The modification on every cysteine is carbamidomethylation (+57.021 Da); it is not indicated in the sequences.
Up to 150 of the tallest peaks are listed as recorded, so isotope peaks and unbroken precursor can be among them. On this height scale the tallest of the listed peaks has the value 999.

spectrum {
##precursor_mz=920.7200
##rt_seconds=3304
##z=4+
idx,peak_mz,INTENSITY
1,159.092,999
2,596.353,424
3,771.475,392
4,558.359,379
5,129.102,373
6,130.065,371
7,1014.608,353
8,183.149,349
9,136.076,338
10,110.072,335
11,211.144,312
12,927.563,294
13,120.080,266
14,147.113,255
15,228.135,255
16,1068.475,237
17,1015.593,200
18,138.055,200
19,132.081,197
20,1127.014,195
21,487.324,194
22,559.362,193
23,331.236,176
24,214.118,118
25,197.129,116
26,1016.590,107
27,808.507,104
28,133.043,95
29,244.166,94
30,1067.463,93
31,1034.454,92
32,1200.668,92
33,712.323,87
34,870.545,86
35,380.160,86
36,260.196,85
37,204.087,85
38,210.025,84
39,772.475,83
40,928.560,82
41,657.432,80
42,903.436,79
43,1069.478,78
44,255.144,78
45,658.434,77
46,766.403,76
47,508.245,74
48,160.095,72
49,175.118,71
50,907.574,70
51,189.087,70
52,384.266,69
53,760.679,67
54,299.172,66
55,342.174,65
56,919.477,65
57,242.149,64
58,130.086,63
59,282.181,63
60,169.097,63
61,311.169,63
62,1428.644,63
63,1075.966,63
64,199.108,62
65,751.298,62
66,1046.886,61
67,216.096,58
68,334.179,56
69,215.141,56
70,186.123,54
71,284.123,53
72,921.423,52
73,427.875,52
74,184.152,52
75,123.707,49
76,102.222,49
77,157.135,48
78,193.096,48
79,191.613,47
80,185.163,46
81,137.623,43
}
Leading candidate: (carb)-LGVHPTSCHGWIIGEHGDSSVPLWSGVNVAGVALK
Estimated confidence: strong, 90%
Modifications: carbamylation on the N-terminus; Molecular formula: C164H251N47O48S; Calculated monoisotopic mass: 3678.8365 Da; Explained intensity: 55%; Bond coverage: 12 of 34
Peak identities: 147.113 y1, 260.196 y2, 331.236 y3, 487.324 y5, 244.166 y5^2+, 558.359 y6, 657.432 y7, 771.475 y8, 870.545 y9, 927.563 y10, 1014.608 y11, 1200.668 y12, 214.118 b2, 130.086 y1-NH3, 129.102 a1, 186.123 a2, 183.149 PL-CO internal, 189.087 TS internal, 197.129 VP internal, 199.108 PT internal, 211.144 PL internal, 228.135 VAG internal, 299.172 AGVA internal, 110.072 immonium H, 133.043 immonium C(cam), 159.092 immonium W, 160.095 immonium W isotope, 184.152 PL-CO internal isotope, 559.362 y6 isotope, 772.475 y8 isotope, 928.560 y10 isotope

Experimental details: The sample originates from Homo sapiens. Cleavage enzyme: trypsin. These are HCD spectra.